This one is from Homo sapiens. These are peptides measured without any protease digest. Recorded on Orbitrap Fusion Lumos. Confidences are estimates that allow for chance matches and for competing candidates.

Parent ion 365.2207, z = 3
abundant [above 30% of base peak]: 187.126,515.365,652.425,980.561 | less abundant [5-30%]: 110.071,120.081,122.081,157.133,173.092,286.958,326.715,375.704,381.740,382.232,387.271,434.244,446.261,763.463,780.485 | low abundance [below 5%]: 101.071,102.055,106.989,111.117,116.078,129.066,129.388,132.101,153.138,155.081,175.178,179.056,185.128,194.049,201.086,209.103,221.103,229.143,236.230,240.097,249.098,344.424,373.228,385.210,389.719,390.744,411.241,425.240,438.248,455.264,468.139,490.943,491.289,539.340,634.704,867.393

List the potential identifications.
- IAEQHKRVL	very strong

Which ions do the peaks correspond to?
101.071 (Q immonium), 102.055 (E immonium), 110.071 (H immonium), 132.101 (y1), 157.133 (a2), 173.092 (internal AE-CO), 185.128 (b2), 201.086 (internal AE), 326.715 (y5(2+)), 382.232 (y6-NH3(2+)), 387.271 (y3), 390.744 (y6(2+)), 446.261 (y7-H2O(2+)), 455.264 (y7(2+)), 515.365 (y4), 652.425 (y5), 763.463 (y6-NH3), 780.485 (y6), 980.561 (y8)

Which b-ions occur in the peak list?
b2.

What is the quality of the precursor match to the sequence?
The error is -0.1 ppm, given a calculated m/z of 365.2207.

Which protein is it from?
Docking protein 4 (DOK4, Q8TEW6), residues 230 to 238.

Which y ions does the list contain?
y1, y3, y4, y5, y6, y7 and y8.